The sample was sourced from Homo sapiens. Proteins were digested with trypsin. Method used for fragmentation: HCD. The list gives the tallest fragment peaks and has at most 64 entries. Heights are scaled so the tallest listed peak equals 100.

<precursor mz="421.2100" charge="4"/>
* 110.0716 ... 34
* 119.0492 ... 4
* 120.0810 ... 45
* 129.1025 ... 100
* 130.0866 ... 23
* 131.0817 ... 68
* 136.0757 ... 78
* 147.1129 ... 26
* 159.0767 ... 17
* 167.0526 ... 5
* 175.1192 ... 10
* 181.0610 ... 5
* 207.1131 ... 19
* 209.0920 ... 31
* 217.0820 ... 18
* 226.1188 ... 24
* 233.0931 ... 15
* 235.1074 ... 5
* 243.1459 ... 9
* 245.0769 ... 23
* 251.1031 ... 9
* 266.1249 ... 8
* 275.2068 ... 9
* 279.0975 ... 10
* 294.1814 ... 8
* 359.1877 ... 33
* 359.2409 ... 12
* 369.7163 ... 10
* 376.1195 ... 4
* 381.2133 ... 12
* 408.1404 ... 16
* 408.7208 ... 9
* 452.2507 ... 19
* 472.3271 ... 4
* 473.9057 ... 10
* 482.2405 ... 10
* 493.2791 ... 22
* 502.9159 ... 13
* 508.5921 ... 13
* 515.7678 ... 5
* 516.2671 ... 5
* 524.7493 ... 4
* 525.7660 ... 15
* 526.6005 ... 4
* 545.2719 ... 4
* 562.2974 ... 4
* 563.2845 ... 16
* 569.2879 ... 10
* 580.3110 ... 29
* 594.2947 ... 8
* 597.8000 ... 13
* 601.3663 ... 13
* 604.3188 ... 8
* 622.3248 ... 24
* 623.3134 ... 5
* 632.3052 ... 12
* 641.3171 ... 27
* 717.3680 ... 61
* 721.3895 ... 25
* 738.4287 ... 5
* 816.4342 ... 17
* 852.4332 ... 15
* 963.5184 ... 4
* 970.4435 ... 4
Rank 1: SANKSGSSFVHQASFK
P(correct): 90%
Mods: none
Precursor mass error: -6.6 ppm
Intensity explained: 57%
Protein match: E3 SUMO-protein ligase RanBP2 (RANBP2, P49792)
Protein positions: 1443-1458
Assigned peaks: 110.0716 [immonium H], 120.0810 [immonium F], 129.1025 [y1-H2O], 130.0866 [y1-NH3], 131.0817 [a2], 147.1129 [y1], 159.0767 [b2], 207.1131 [internal SF-CO], 235.1074 [internal SF], 243.1459 [internal NK], 266.1249 [internal HQ], 294.1814 [y2], 359.1877 [y6^2+], 381.2133 [y3], 408.7208 [y7^2+], 452.2507 [y4], 508.5921 [y14^3+], 545.2719 [b6], 562.2974 [y5-H2O], 563.2845 [y5-NH3], 569.2879 [y10^2+], 580.3110 [y5], 597.8000 [y11^2+], 632.3052 [b7], 641.3171 [y12^2+], 717.3680 [y6], 816.4342 [y7]